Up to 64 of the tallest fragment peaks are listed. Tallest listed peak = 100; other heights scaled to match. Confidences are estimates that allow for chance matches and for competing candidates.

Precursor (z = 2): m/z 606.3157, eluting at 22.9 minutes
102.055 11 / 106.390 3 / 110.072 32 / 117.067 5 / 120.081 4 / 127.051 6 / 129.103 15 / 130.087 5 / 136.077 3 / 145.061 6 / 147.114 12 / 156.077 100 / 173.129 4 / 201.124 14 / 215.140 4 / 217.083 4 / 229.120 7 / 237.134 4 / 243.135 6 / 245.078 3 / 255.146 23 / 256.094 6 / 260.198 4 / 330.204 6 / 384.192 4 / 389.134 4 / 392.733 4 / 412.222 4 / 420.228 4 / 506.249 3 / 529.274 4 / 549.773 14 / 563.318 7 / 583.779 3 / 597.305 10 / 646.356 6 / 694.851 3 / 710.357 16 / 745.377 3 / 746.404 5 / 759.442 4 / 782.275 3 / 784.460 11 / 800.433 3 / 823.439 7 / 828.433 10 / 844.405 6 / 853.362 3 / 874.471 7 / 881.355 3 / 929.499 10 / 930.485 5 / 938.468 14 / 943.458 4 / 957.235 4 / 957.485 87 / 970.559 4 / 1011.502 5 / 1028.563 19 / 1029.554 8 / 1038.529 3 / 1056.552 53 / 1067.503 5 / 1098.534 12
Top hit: ISGDRWLEVH
Probability: 99%
Modifications: none | Theoretical neutral mass: 1210.6095 Da | Error: +6.1 ppm | Matched intensity: 67% | Bond coverage: 7 of 9 | Protein match: Aminodeoxyfutalosine synthase (mqnE, A0A1M6J679) | Specificity: one end was not made by the enzyme | Residues whose order the peaks leave open: G3-D4, W6-L7
Peak assignments:
102.055 11 (imm. E) / 106.390 3 (n/a) / 110.072 32 (imm. H) / 117.067 5 (internal-SG-CO) / 120.081 4 (n/a) / 127.051 6 (internal-SG-H2O) / 129.103 15 (n/a) / 130.087 5 (n/a) / 136.077 3 (n/a) / 145.061 6 (internal-SG) / 147.114 12 (n/a) / 156.077 100 (y(1)) / 173.129 4 (a(2)) / 201.124 14 (b(2)) / 215.140 4 (internal-LE-CO) / 217.083 4 (n/a) / 229.120 7 (internal-EV) / 237.134 4 (y(2)-H2O) / 243.135 6 (internal-LE) / 245.078 3 (n/a) / 255.146 23 (y(2)) / 256.094 6 (n/a) / 260.198 4 (n/a) / 330.204 6 (n/a) / 384.192 4 (y(3)) / 389.134 4 (n/a) / 392.733 4 (n/a) / 412.222 4 (n/a) / 420.228 4 (y(6)++) / 506.249 3 (y(8)++) / 529.274 4 (b(5)) / 549.773 14 (y(9)++) / 563.318 7 (n/a) / 583.779 3 (n/a) / 597.305 10 (parent-H2O++) / 646.356 6 (n/a) / 694.851 3 (n/a) / 710.357 16 (n/a) / 745.377 3 (n/a) / 746.404 5 (n/a) / 759.442 4 (n/a) / 782.275 3 (n/a) / 784.460 11 (n/a) / 800.433 3 (n/a) / 823.439 7 (n/a) / 828.433 10 (b(7)) / 844.405 6 (n/a) / 853.362 3 (n/a) / 874.471 7 (n/a) / 881.355 3 (n/a) / 929.499 10 (n/a) / 930.485 5 (n/a) / 938.468 14 (n/a) / 943.458 4 (n/a) / 957.235 4 (n/a) / 957.485 87 (b(8)) / 970.559 4 (n/a) / 1011.502 5 (y(8)) / 1028.563 19 (a(9)) / 1029.554 8 (n/a) / 1038.529 3 (b(9)-H2O) / 1056.552 53 (b(9)) / 1067.503 5 (n/a) / 1098.534 12 (y(9))

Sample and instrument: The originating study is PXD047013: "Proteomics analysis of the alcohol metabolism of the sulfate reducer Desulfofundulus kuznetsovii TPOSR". The specimen is from Desulfofundulus sp. TPOSR. Digest: trypsin. These are HCD spectra acquired on Orbitrap Exploris 480.